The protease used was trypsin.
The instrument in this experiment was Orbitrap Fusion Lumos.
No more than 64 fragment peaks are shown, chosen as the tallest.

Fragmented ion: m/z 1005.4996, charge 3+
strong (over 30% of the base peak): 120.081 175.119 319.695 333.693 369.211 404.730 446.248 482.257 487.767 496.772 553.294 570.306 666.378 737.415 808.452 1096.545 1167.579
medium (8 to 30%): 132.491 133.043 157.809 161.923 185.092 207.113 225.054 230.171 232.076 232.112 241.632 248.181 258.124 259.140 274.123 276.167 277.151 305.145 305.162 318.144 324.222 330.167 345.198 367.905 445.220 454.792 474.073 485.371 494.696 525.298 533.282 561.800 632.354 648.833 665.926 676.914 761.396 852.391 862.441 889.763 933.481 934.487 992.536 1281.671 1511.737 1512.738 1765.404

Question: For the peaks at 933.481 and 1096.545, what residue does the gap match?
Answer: A difference of 163.064 is observed; it matches tyrosine (Y), residue mass 163.063.

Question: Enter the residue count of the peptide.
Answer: Its length is 25 residues.

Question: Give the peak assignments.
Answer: {"175.12": "y1+ +R", "276.17": "y2+ +T", "533.28": "y4+ +AW", "632.35": "y5+ +V", "761.40": "y6+ +E", "862.44": "y7+ +T", "933.48": "y8+ +A", "1096.55": "y9+ +Y", "1167.58": "y10+ +A", "1511.74": "y13+ +AC(+57.02)L", "345.20": "b1+ +(+229.16)-D", "482.26": "b2+ +H", "241.63": "b2++", "553.29": "b3+ +A", "277.15": "b3++", "666.38": "b4+ +I", "333.69": "b4++", "737.42": "b5+ +A", "369.21": "b5++", "808.45": "b6+ +A", "404.73": "b6++", "259.14": "y2-NH3+", "445.22": "y3-NH3+", "446.25": "b7-H2O++", "992.54": "b8-H2O+", "496.77": "b8-H2O++", "570.31": "b9-H2O++", "525.30": "a3+", "232.08": "internal AC(+57.02)", "258.12": "internal AW", "274.12": "internal C(+57.02)L", "330.17": "internal TEV", "120.08": "immonium F", "133.04": "immonium C(cam)", "230.17": "intact tag", "1512.74": "y13+ isotope"}

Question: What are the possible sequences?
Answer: (+229.16)-DHAIAATTFSC(+57.02)VAC(+57.02)LAYATEVAWTR - 0.99

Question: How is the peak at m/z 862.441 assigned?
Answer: At m/z 862.441: y7+, corresponding to the last 7 residues (TEVAWTR), charge 1+.

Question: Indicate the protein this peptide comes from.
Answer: Myeloid-associated differentiation marker (Myadm, O35682), residues 129 to 153.

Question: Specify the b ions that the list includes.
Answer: b1, b2, b3, b4, b5 and b6.

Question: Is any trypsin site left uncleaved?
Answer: None present.